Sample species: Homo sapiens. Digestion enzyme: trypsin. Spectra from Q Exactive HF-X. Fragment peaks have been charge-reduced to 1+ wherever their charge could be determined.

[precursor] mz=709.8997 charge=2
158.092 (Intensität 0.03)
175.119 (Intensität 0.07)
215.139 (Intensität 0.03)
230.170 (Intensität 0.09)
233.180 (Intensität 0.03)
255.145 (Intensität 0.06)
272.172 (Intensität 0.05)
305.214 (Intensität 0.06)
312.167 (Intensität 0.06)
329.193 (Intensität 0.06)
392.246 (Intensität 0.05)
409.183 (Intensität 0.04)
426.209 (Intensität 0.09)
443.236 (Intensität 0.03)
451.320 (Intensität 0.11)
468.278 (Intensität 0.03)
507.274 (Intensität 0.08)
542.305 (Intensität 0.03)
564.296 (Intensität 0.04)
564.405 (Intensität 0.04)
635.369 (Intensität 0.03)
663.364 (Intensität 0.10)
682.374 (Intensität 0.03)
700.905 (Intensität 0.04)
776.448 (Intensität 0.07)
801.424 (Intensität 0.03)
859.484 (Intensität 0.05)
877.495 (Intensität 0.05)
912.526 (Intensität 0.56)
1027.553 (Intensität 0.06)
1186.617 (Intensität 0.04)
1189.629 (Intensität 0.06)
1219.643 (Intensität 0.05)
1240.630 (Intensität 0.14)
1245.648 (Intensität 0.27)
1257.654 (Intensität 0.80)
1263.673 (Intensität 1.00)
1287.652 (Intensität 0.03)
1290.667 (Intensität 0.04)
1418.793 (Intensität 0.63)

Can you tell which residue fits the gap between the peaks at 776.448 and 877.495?
A difference of 101.047 is observed; it matches threonine (T), residue mass 101.048.

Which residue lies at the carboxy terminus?
Arginine, symbol R.

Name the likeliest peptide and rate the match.
[TMTpro]-SDGVLTVNGPR (99%)

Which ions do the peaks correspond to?
y(1) 175.119; y(2) 272.172; y(3) 329.193; y(4) 443.236; y(5) 542.305; y(9) 912.526; y(10) 1027.553; b(1) 392.246; b(2) 507.274; b(3) 564.296; b(4) 663.364; b(5) 776.448; b(6) 877.495; y(1)-17 158.092; y(2)-17 255.145; y(3)-17 312.167; y(4)-17 426.209; b(6)-18 859.484; a(4) 635.369; precursor 1418.793; tag ion 305.214

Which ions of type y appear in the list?
y1, y2, y3, y4, y5, y9 and y10.